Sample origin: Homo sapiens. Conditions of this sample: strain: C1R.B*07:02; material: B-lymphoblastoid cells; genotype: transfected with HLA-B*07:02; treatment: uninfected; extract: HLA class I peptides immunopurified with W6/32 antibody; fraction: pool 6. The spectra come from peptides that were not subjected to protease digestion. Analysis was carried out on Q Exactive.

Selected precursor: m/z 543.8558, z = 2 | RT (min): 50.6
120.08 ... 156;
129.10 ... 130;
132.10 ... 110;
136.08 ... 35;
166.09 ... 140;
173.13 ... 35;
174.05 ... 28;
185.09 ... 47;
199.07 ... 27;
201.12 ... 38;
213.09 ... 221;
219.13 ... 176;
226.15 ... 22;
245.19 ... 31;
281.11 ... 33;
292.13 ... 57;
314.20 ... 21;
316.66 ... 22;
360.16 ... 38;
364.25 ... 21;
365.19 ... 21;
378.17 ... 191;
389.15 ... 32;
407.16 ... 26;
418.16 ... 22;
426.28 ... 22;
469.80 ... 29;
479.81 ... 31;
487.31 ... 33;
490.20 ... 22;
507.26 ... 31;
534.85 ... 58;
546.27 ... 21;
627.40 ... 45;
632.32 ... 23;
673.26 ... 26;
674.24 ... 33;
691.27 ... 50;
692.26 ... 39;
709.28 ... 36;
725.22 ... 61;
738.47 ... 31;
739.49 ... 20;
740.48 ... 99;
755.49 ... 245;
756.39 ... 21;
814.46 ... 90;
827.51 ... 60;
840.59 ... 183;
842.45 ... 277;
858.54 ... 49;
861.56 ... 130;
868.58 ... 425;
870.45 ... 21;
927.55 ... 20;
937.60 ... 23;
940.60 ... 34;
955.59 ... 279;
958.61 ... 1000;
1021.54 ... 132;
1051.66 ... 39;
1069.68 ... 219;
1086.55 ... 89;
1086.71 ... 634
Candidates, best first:
#1 KPFRILISL	0.99
Modified residues: none
Elemental formula: C53H91N13O11
Mass error: +0.9 ppm
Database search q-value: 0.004
Taxon: Homo sapiens
Measured neutral mass: 1085.697 Da
Peak assignments: y1 at 132.10; y2 at 219.13; y7 at 861.56; y8 at 958.61; y8++ at 479.81; b2 at 226.15; b6 at 755.49; b7 at 868.58; y2-H2O at 201.12; y3-H2O at 314.20; y8-H2O at 940.60; b6-NH3 at 738.47; b7-NH3++ at 426.28; b8-H2O at 937.60; b8-NH3++ at 469.80; precursor-H2O++ at 534.85; precursor at 1086.71; internal-PFRIL at 627.40; internal-PFRILI at 740.48